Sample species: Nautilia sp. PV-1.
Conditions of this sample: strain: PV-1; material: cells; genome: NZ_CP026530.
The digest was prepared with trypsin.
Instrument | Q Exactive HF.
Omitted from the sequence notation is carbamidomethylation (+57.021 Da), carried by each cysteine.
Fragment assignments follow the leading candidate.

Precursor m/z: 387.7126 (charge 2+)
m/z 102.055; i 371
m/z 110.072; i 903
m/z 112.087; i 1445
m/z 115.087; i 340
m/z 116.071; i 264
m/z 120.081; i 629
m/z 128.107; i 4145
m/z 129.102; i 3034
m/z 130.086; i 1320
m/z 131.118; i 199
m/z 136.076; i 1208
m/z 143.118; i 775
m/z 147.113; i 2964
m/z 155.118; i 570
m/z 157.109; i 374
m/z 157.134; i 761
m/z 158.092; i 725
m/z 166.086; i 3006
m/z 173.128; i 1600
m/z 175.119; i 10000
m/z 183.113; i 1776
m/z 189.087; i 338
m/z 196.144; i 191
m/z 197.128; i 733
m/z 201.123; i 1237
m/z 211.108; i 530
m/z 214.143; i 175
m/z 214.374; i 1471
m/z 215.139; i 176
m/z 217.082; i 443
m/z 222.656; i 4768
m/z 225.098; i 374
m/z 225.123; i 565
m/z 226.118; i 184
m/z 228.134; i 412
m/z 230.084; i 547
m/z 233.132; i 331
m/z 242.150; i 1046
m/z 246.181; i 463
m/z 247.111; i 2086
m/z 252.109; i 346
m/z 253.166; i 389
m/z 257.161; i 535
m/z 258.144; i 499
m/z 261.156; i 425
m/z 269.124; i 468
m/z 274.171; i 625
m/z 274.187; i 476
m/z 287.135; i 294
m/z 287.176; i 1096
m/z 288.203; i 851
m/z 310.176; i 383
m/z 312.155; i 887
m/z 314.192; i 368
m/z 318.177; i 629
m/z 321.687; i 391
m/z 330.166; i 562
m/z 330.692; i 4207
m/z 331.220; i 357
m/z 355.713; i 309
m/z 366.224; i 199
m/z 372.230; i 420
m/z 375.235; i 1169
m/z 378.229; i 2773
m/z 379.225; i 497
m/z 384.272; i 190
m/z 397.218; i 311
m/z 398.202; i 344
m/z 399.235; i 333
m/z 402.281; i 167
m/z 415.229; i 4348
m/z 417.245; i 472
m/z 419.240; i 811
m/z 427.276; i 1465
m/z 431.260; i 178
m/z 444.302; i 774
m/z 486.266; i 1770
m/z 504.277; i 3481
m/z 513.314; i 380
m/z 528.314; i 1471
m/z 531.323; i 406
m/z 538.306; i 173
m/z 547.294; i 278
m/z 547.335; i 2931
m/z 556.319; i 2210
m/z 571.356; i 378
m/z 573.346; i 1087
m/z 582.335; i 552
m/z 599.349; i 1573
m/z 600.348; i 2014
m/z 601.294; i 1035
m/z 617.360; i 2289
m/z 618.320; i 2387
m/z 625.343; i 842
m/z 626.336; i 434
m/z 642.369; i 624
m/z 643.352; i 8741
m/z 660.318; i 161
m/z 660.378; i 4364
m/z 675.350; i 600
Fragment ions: 147.113 y1 +K, 261.156 y2 +N, 318.177 y3 +G, 415.229 y4 +P, 528.314 y5 +I, 675.350 y6 +M[+15.9949], 247.111 b2 +VM[+15.9949], 129.102 y1-H2O, 130.086 y1-NH3, 397.218 y4-H2O, 398.202 y4-NH3, 183.113 b2-CH4SO, 355.713 p-CH4SO++
Peptide call: VM[+15.9949]IPGNK (90%)
PTMs: oxidation on M2
Monoisotopic mass: 773.4106 Da
Mass error: +0.1 ppm
Cleavages seen: 6 of 6
Neutral mass: 773.411 Da
Residues whose order the peaks leave open: none